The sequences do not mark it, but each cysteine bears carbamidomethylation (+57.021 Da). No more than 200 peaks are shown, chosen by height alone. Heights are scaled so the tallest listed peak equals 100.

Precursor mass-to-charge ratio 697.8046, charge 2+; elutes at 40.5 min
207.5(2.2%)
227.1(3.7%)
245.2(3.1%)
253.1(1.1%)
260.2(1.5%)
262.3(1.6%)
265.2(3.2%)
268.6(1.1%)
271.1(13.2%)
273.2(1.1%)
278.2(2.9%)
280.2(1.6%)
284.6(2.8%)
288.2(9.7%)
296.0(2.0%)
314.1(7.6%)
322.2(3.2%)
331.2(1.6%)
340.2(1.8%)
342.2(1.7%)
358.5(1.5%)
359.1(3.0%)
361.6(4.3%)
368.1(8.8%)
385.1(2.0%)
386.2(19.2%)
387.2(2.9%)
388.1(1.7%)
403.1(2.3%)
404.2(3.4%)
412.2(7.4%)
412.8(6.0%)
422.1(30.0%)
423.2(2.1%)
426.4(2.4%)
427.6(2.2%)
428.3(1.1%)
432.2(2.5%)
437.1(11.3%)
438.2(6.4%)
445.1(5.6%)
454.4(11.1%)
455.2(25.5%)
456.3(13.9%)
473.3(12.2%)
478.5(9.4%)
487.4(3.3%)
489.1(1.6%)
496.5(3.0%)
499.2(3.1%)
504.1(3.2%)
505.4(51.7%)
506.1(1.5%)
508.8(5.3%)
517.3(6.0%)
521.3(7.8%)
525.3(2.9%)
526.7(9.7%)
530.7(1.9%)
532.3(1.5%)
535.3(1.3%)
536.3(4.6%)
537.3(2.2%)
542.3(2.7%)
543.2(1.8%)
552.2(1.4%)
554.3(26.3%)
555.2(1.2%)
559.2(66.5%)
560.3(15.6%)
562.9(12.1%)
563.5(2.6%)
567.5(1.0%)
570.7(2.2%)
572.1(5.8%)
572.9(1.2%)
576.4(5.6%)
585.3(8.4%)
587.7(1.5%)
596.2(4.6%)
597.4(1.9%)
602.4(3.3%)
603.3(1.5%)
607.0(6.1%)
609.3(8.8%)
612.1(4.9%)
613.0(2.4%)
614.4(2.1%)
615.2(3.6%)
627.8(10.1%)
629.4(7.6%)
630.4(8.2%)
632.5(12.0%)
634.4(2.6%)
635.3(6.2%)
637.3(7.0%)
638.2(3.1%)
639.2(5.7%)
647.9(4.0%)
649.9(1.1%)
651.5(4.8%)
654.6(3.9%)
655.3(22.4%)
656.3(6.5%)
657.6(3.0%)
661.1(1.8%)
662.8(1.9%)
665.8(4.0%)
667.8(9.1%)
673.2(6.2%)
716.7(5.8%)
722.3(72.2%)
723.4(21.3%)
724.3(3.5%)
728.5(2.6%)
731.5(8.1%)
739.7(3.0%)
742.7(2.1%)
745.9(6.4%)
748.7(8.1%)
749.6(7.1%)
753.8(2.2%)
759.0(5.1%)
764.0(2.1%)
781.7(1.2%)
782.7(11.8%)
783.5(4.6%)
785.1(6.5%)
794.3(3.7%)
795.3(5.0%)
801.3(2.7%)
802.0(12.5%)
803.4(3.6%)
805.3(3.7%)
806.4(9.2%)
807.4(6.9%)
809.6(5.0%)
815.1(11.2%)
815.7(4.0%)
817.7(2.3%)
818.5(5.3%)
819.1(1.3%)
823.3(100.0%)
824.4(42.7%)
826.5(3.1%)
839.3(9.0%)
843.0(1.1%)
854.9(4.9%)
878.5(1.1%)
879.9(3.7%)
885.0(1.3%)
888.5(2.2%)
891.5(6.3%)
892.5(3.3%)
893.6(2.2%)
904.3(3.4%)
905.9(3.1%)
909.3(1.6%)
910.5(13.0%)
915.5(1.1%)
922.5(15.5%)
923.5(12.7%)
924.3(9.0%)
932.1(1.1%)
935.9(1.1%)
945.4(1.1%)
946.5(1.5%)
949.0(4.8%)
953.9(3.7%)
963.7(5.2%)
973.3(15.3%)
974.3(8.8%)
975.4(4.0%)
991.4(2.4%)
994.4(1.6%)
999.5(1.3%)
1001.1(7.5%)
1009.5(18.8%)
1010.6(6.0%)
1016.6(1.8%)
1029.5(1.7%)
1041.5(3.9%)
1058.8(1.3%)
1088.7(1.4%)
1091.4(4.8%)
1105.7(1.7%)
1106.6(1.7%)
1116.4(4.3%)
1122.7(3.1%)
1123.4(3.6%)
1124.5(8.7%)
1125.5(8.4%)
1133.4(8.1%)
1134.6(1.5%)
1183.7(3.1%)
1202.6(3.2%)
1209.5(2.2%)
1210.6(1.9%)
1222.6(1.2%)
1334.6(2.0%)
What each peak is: 422.1 [y3 +CSR] | 559.2 [y4 +H] | 722.3 [y5 +Y] | 823.3 [y6 +T] | 922.5 [y7 +V] | 1009.5 [y8 +S] | 505.4 [y8(2+)] | 1124.5 [y9 +D] | 562.9 [y9(2+)] | 271.1 [b2 +[+27.9949]-LE] | 386.2 [b3 +D] | 473.3 [b4 +S] | 673.2 [b6 +VT] | 973.3 [b8 +YH] | 1133.4 [b9 +C] | 404.2 [y3-H2O] | 805.3 [y6-H2O] | 991.4 [y8-H2O] | 368.1 [b3-H2O] | 455.2 [b4-H2O] | 554.3 [b5-H2O] | 655.3 [b6-H2O] | 387.2 [b3+i] | 423.2 [y3+i] | 555.2 [b5-H2O+i] | 560.3 [y4+i] | 656.3 [b6-H2O+i] | 723.4 [y5+i] | 824.4 [y6+i] | 974.3 [b8+i] | 1010.6 [y8+i]
Assignment: [+27.9949]-LEDSVTYHCSR 0.90
Modifications: formylation on the N-terminus
Chemical formula: C57H87N17O22S
Intensity explained: 48%
Cleavages seen: 8 of 10
Taxon: Homo sapiens
Order taken from the database: L1-E2, S10-R11

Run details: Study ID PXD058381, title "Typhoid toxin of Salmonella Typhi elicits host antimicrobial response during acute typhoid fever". In terms of species, the sample is from Homo sapiens. The sample: material: blood plasma, immunodepleted of 14 abundant proteins. Protein digestion was performed with trypsin. The peptide ions were fragmented by CID; the mass spectrometer was LTQ Orbitrap Elite. The fragment scans are low resolution (about ±0.5 m/z).